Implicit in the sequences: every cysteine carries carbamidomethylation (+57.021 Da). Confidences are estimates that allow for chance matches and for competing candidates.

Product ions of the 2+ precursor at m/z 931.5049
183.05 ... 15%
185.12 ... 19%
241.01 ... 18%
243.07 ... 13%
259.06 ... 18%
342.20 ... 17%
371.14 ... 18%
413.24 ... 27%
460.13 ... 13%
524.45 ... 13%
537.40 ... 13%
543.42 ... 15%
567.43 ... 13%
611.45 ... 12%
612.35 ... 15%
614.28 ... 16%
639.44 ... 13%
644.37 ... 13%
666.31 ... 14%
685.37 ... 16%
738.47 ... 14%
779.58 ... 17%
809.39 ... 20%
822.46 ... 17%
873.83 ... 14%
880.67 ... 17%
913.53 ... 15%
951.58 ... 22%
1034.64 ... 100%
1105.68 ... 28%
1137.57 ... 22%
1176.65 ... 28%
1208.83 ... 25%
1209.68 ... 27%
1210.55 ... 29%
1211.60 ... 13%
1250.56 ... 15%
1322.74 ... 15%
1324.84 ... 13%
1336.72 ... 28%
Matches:
1) ALLDLCAAPGGWLQVAAK[+8.0142] - fairly high
Mods: a heavy SILAC label on K18 | Monoisotopic mass: 1861.0011 Da | Precursor error: -3.2 ppm | Explained intensity: 33% | Bonds covered: 8 of 17 | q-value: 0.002 | Neutral mass: 1860.995 Da
What each peak is:
m/z 185.12: b2
m/z 413.24: b4
m/z 524.45: y5
m/z 880.67: y8
m/z 1034.64: y10
m/z 1105.68: y11
m/z 1176.65: y12
m/z 1336.72: y13

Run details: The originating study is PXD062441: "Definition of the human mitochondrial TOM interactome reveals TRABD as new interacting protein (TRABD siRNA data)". The sample material stems from Homo sapiens. The study maps the human mitochondrial TOM complex interactome and identifies TRABD as a new interactor. In this dataset, HEK293 cells were treated with TRABD siRNA or non-targeting siRNA, SILAC labelled, and lysates were mixed to measure the effect of TRABD knockdown on the cellular proteome, in four biological replicates with a label switch. Sample conditions: strain: HEK293 Flp-In T-REx; material: whole cell lysate; medium: SILAC DMEM high glucose with 10% dialyzed FBS; time: 72 h after siRNA transfection; silac mix: TRABD siRNA versus non-targeting siRNA. The proteins were cleaved with trypsin. Measured on Orbitrap Ascend (HCD). Fragment tolerance: 0.5 m/z.